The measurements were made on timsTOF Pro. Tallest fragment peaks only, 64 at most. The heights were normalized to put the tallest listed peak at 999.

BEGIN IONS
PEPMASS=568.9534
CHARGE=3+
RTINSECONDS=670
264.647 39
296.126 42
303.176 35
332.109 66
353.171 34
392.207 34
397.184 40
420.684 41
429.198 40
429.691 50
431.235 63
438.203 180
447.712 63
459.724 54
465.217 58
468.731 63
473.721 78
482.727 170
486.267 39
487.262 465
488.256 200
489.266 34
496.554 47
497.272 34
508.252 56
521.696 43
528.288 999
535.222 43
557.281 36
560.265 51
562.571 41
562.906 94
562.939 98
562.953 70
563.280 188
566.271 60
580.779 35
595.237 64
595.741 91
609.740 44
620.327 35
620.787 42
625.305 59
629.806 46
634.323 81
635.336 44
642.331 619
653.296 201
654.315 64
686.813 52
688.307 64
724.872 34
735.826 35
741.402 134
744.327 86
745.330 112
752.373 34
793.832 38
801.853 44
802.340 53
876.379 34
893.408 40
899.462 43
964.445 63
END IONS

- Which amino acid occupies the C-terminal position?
  Arginine, symbol R.

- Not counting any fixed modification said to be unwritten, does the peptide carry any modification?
  No, none.

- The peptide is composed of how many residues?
  Residues: 14.

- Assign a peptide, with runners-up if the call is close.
  QQRYETSAVNPQQR
Conf.: secure

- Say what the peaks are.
  303.176 → y2
431.235 → y3
528.288 → y4
264.647 → y4++
642.331 → y5
741.402 → y6
899.462 → y8
353.171 → b5++
893.408 → b7
964.445 → b8
482.727 → b8++
625.305 → y5-NH3
688.307 → b5-NH3
876.379 → b7-NH3
438.203 → b7-H2O++
473.721 → b8-H2O++
562.953 → p-H2O+++
563.280 → p-NH3+++

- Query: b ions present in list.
  b5, b7 and b8.